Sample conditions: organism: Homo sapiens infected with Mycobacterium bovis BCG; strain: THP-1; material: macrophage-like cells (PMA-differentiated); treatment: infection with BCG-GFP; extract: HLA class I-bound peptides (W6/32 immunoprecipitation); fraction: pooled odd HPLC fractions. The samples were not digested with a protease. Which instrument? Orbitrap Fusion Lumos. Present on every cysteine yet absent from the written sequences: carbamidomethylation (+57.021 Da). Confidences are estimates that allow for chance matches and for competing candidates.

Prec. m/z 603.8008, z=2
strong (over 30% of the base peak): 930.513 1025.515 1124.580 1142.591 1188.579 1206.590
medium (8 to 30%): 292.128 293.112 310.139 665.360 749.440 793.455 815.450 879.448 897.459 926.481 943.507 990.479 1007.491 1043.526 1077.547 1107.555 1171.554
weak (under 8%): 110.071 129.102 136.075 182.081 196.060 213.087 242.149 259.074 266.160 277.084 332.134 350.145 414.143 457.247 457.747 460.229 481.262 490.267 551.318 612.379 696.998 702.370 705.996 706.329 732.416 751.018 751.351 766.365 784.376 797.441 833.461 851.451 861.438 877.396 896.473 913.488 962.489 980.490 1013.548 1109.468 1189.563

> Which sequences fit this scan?
- EM[+15.9949]HKNKLQY, 0.99

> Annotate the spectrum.
immonium H	110.071
immonium Y	136.075
y1	182.081
b2-CH4SO	213.087
b2-H2O	259.074
b2	277.084
y2-H2O	292.128
y2-NH3	293.112
y2	310.139
b3-CH4SO	350.145
b3	414.143
y7-NH3^2	457.247
y4	551.318
y5	665.360
b6-H2O	766.365
b6	784.376
y6	793.455
b7-CH4SO	833.461
b7-H2O	879.448
b7	897.459
y7-NH3	913.488
y7	930.513
y8-CH4SO	1013.548
b8	1025.515
y8	1077.547
p	1206.590